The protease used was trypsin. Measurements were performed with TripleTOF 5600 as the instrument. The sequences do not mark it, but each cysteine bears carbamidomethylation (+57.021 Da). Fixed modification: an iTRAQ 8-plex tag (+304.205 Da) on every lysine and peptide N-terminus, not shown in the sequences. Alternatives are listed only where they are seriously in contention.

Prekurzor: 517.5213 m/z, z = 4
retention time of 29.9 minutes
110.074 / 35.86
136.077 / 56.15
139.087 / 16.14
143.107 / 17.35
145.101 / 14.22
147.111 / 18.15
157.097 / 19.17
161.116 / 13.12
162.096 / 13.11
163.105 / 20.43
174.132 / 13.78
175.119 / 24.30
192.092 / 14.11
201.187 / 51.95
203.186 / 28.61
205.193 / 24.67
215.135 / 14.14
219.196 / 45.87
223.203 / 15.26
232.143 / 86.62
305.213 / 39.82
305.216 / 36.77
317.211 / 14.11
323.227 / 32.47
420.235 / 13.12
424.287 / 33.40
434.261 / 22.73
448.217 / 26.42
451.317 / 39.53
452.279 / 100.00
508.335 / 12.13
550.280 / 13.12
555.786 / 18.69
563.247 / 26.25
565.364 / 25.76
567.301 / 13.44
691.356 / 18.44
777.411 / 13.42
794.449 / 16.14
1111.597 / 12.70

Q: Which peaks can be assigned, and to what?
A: {"136.08": "imm(Y)", "175.12": "y_1+", "232.14": "y_2+", "305.21": "tag ion", "424.29": "a_1+", "448.22": "y_4+", "452.28": "b_1+", "555.79": "y_7++", "563.25": "y_5+", "565.36": "b_2+", "777.41": "b_4-NH3+", "794.45": "b_4+"}

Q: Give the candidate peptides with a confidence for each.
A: FLNDYDKDTDGR [high]

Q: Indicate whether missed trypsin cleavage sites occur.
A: Total missed: 1 (after K7).